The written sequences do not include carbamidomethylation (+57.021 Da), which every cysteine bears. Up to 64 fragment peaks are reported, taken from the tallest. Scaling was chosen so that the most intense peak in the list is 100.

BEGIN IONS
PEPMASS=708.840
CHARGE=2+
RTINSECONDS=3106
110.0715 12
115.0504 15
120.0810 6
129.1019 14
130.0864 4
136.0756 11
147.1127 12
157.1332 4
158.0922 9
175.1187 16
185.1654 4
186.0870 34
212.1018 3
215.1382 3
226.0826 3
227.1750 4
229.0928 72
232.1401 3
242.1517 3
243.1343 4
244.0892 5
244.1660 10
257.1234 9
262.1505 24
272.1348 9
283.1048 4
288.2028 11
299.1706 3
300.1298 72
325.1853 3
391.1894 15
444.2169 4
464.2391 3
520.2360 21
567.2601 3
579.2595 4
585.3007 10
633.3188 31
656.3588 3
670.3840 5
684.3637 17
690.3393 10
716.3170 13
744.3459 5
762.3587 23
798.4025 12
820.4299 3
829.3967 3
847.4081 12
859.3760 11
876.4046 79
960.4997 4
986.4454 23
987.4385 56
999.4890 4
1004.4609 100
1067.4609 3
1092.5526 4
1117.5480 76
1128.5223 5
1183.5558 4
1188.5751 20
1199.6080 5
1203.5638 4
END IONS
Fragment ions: 175.1187 -> y1, 262.1505 -> y2, 391.1894 -> y3, 520.2360 -> y4, 633.3188 -> y5, 762.3587 -> y6, 876.4046 -> y7, 1004.4609 -> y8, 1117.5480 -> y9, 1188.5751 -> y10, 115.0504 -> b1, 229.0928 -> b2, 300.1298 -> b3, 158.0922 -> y1-NH3, 744.3459 -> y6-H2O, 859.3760 -> y7-NH3, 986.4454 -> y8-H2O, 987.4385 -> y8-NH3, 283.1048 -> b3-NH3, 272.1348 -> a3, 186.0870 -> NA internal, 215.1382 -> EL-CO internal, 242.1517 -> LQ internal, 243.1343 -> EL internal, 299.1706 -> NAL internal
Candidate sequences:
* [Carbamyl]-ANALQNELEESR (fairly high)
PTMs: carbamylation on the N-terminus
Formula: C56H93N19O24
Calculated mass: 1415.6641 Da
Bonds covered: 11 of 11
Organism: Apis mellifera
Precursor neutral mass: 1415.665 Da
Residues whose order the peaks leave open: none

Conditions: Sample organism: Apis mellifera. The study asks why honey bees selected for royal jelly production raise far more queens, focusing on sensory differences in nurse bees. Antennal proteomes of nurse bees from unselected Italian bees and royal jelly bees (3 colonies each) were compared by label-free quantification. Protease: trypsin. Acquisition instrument: Q Exactive.